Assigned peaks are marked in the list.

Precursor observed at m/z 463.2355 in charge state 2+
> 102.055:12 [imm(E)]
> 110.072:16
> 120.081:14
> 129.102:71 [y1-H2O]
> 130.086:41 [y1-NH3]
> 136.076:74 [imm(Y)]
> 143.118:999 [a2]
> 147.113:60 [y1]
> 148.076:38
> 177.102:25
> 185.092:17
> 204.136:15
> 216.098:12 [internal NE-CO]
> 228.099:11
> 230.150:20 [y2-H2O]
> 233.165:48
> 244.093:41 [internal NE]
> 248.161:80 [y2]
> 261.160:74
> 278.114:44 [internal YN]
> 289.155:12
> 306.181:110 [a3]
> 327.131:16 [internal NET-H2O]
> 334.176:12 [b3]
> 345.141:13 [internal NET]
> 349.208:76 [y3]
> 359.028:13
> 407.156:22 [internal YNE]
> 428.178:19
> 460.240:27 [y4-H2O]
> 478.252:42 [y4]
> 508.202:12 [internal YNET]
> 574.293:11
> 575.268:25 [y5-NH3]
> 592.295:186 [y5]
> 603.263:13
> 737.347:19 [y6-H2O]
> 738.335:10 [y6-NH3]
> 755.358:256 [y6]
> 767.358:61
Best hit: GIYNETTK (very strong)
PTMs: none
Molecular formula: C40H64N10O15
Monoisotopic mass: 924.4553 Da
Matched intensity: 86%
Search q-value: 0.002
From protein: Desmoplakin (DSP, P15924)
Species: Homo sapiens
Specificity: one end was not made by the enzyme

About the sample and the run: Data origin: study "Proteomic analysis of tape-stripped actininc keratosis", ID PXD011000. Sample: Homo sapiens. Recorded for this sample: material: skin stratum corneum (tape strip); clinical group: actinic keratosis lesion. Proteins were digested with trypsin. Instrument and fragmentation method: Q Exactive, HCD.